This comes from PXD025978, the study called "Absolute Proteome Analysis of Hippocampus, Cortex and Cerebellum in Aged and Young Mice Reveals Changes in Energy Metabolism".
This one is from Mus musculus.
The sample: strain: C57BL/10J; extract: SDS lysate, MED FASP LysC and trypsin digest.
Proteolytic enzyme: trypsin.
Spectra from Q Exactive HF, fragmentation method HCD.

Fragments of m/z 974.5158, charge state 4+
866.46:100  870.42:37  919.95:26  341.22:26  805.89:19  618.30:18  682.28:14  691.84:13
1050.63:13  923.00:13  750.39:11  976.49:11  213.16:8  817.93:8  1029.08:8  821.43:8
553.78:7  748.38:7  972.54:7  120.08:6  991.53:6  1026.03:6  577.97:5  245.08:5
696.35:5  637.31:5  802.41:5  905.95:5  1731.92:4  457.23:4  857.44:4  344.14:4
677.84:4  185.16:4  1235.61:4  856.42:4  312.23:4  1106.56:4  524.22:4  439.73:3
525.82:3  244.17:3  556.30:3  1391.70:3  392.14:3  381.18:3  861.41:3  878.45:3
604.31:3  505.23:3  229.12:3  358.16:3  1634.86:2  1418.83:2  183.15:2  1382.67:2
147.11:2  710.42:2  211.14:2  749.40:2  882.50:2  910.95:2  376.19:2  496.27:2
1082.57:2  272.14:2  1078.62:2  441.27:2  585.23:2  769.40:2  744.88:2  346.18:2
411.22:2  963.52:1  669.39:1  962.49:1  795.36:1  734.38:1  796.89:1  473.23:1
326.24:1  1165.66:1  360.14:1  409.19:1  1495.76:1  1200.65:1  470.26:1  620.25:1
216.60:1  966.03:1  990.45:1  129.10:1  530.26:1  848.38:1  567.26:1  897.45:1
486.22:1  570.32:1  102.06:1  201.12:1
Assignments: 147.11 -> y1 +K | 244.17 -> y2 +P | 341.22 -> y3 +P | 470.26 -> y4 +E | 1050.63 -> y9 | 525.82 -> y9^2 | 1165.66 -> y10 +D | 769.40 -> y13^2 +GEW | 1634.86 -> y14 +P | 817.93 -> y14^2 | 1731.92 -> y15 +P | 866.46 -> y15^2 | 577.97 -> y15^3 | 923.00 -> y16^2 +L | 972.54 -> y17^2 +V | 1029.08 -> y18^2 +I | 1078.62 -> y19^2 +V | 1200.65 -> y21^2 +DE | 272.14 -> b2 +DR | 409.19 -> b3 +H | 524.22 -> b4 +D | 637.31 -> b5 +L | 750.39 -> b6 +I | 821.43 -> b7 +A | 411.22 -> b7^2 | 878.45 -> b8 +G | 439.73 -> b8^2 | 991.53 -> b9 +I | 496.27 -> b9^2 | 1106.56 -> b10 +D | 553.78 -> b10^2 | 1235.61 -> b11 +E | 618.30 -> b11^2 | 1382.67 -> b12 +F | 691.84 -> b12^2 | 1495.76 -> b13 +L | 748.38 -> b13^2 | 805.89 -> b14^2 +D | 870.42 -> b15^2 +E | 919.95 -> b16^2 +V | 976.49 -> b17^2 +I | 1026.03 -> b18^2 +V | 1082.57 -> b19^2 +L | 129.10 -> y1-H2O | 857.44 -> y15-H2O^2 | 963.52 -> y17-H2O^2 | 796.89 -> b14-H2O^2 | 910.95 -> b16-H2O^2 | 183.15 -> internal LP-CO | 185.16 -> internal VI-CO | 201.12 -> internal DL-CO | 211.14 -> internal LP | 213.16 -> internal VI | 229.12 -> internal DL | 245.08 -> internal DE | 312.23 -> internal VIV | 326.24 -> internal IVL | 344.14 -> internal DEV | 358.16 -> internal IDE | 376.19 -> internal FLD | 381.18 -> internal PPGE | 392.14 -> internal DEF | 441.27 -> internal EVIV | 457.23 -> internal LDEV | 505.23 -> internal IDEF | 567.26 -> internal PPGEW | 585.23 -> internal PGEWD | 682.28 -> internal PPGEWD | 710.42 -> internal PTIRIE | 102.06 -> immonium E | 120.08 -> immonium F
Likeliest peptide: DRHDLIAGIDEFLDEVIVLPPGEWDPTIRIEPPK
ID confidence: very strong
Modifications: none; Error: +3.5 ppm; Explained intensity: 89%; Bonds covered: 26 of 33; Organism: Mus musculus